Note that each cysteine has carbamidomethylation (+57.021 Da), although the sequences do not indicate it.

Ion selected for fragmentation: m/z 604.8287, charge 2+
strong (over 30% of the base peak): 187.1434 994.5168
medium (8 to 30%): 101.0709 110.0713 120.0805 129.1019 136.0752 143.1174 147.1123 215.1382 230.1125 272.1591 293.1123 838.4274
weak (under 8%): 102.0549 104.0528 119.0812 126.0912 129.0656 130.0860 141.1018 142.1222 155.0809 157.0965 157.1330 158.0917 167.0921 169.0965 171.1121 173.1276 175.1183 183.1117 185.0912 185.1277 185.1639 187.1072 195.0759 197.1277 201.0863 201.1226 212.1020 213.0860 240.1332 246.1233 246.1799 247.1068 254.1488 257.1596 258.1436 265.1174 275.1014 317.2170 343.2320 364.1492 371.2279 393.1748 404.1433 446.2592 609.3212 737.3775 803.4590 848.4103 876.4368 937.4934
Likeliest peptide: TLGVTQYEAVK
How sure: 99%
Modifications: none
Elemental formula: C54H89N13O18
Explained intensity: 79%
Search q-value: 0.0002
Organism: Brugia malayi
Residues whose order the peaks leave open: T1-L2
Matched peaks:
187.1434	a2
994.5168	y9
129.1019	y1-H2O
215.1382	b2
838.4274	y7
101.0709	imm(Q)
136.0752	imm(Y)
272.1591	b3
230.1125	int. TQ
147.1123	y1
143.1174	int. LG-CO
293.1123	int. YE
130.0860	y1-NH3
364.1492	int. YEA
173.1276	int. VT-CO
258.1436	int. GVT
201.1226	int. VT
317.2170	y3
102.0549	imm(E)
157.0965	int. GV
343.2320	a4
171.1121	int. LG
609.3212	y5
240.1332	int. GVT-H2O
446.2592	y4
246.1799	y2
737.3775	y6
265.1174	int. YE-CO
275.1014	int. YE-H2O
197.1277	b2-H2O
937.4934	y8
371.2279	b4
254.1488	b3-H2O
201.0863	int. EA
212.1020	int. TQ-H2O
393.1748	int. TQY
183.1117	int. VT-H2O

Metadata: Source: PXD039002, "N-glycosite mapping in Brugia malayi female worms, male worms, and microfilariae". The material is from Brugia malayi. The proteins were cleaved with trypsin. Precursors were fragmented using HCD; instrument: Q Exactive.